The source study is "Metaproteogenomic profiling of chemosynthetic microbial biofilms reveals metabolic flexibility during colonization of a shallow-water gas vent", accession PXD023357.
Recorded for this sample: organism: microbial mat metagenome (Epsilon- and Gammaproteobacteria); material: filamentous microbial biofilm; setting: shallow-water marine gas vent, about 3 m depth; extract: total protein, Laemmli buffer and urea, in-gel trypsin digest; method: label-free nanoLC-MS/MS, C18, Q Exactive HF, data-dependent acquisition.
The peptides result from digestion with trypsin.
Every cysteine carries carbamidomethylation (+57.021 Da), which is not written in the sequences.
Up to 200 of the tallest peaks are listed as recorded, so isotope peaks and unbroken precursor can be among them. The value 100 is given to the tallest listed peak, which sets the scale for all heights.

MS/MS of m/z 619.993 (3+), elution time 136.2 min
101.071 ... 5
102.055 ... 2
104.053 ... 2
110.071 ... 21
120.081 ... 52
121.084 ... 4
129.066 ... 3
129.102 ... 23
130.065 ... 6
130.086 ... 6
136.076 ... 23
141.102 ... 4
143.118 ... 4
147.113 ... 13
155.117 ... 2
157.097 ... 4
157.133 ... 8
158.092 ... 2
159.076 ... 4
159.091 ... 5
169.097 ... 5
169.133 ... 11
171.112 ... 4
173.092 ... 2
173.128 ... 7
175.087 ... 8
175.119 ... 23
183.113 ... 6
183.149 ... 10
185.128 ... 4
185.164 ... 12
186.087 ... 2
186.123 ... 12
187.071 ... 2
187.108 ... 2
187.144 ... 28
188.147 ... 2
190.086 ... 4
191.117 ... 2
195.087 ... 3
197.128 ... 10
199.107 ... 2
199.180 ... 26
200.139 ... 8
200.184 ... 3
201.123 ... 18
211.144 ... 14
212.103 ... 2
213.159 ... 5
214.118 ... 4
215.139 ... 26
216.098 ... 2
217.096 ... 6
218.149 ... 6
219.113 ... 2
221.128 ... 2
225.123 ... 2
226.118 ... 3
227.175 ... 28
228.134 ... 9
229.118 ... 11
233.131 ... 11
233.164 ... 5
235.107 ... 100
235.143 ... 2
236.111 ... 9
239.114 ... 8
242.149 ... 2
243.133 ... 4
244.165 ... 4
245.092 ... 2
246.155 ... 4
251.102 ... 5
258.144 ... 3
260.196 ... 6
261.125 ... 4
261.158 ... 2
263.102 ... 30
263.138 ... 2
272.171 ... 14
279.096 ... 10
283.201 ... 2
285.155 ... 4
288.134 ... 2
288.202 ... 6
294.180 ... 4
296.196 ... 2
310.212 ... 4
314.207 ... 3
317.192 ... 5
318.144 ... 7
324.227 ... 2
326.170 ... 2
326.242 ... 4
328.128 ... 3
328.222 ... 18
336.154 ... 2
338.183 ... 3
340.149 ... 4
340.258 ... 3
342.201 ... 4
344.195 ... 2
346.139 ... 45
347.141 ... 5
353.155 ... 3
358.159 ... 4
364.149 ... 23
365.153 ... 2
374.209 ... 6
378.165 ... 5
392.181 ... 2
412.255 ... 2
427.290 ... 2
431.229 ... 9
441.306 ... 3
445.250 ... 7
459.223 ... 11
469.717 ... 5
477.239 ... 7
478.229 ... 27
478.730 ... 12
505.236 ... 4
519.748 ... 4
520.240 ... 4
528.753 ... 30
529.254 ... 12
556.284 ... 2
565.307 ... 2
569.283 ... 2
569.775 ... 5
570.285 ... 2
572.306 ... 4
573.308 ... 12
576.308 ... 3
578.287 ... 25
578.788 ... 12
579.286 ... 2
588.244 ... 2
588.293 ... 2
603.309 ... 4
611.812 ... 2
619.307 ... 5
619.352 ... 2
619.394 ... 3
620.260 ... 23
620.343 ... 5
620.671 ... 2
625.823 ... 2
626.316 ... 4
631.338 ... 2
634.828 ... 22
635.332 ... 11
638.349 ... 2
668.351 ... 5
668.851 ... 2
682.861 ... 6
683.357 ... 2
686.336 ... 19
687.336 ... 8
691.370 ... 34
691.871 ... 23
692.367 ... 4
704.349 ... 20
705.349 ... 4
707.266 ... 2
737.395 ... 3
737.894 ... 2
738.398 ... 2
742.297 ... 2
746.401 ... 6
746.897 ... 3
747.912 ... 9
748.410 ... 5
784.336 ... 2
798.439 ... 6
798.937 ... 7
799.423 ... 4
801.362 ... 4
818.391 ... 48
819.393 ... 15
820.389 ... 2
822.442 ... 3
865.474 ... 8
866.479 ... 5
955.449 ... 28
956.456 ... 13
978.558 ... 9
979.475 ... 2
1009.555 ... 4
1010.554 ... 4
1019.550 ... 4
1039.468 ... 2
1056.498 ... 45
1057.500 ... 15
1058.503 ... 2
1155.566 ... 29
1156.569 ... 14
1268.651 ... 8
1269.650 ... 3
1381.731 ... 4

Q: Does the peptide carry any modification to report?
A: None to report.

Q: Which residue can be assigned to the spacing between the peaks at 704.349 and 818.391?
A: The two peaks differ by 114.042; this matches asparagine (N), residue mass 114.043.

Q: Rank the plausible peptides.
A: DFTILIVTHNMQQAAR 99%

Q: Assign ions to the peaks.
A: [(175.12, "y1"), (246.16, "y2"), (317.19, "y3"), (445.25, "y4"), (573.31, "y5"), (704.35, "y6"), (818.39, "y7"), (955.45, "y8"), (478.23, "y8(2+)"), (1056.50, "y9"), (528.75, "y9(2+)"), (1155.57, "y10"), (578.29, "y10(2+)"), (1268.65, "y11"), (634.83, "y11(2+)"), (1381.73, "y12"), (691.37, "y12(2+)"), (747.91, "y13(2+)"), (798.44, "y14(2+)"), (263.10, "b2"), (364.15, "b3"), (158.09, "y1-17"), (556.28, "y5-17"), (801.36, "y7-17"), (469.72, "y8-17(2+)"), (1039.47, "y9-17"), (519.75, "y9-18(2+)"), (520.24, "y9-17(2+)"), (569.28, "y10-18(2+)"), (569.78, "y10-17(2+)"), (625.82, "y11-18(2+)"), (626.32, "y11-17(2+)"), (682.86, "y12-17(2+)"), (245.09, "b2-18"), (346.14, "b3-18"), (459.22, "b4-18"), (572.31, "b5-18"), (235.11, "a2"), (336.15, "a3"), (173.13, "int(VT-28)"), (183.11, "int(VT-18)"), (185.16, "int(IV-28)"), (187.14, "int(TI-28)"), (197.13, "int(TI-18)"), (199.18, "int(IL-28)"), (201.12, "int(VT)"), (213.16, "int(IV)"), (215.14, "int(TI)"), (227.18, "int(IL)"), (239.11, "int(TH)"), (296.20, "int(IVT-18)"), (310.21, "int(TIL-18)"), (314.21, "int(IVT)"), (326.24, "int(LIV)"), (328.22, "int(TIL)"), (338.18, "int(VTH)"), (340.26, "int(ILI)"), (353.16, "int(THN)"), (427.29, "int(LIVT)"), (441.31, "int(TILI)"), (101.07, "immonium Q"), (104.05, "immonium M"), (110.07, "immonium H"), (120.08, "immonium F"), (121.08, "immonium F 13C"), (188.15, "int(TI-28) 13C"), (200.18, "int(IL-28) 13C"), (236.11, "a2 13C"), (347.14, "b3-18 13C"), (365.15, "b3 13C"), (478.73, "y8(2+) 13C"), (529.25, "y9(2+) 13C"), (578.79, "y10(2+) 13C"), (579.29, "y10(2+) 13C2"), (635.33, "y11(2+) 13C"), (683.36, "y12-17(2+) 13C"), (691.87, "y12(2+) 13C"), (692.37, "y12(2+) 13C2"), (705.35, "y6 13C"), (748.41, "y13(2+) 13C"), (798.94, "y14(2+) 13C"), (819.39, "y7 13C"), (820.39, "y7 13C2"), (956.46, "y8 13C"), (1057.50, "y9 13C"), (1058.50, "y9 13C2"), (1156.57, "y10 13C"), (1269.65, "y11 13C")]

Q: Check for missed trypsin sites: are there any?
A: None were missed.

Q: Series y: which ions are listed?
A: y1, y2, y3, y4, y5, y6, y7, y8, y9, y10, y11, y12, y13 and y14.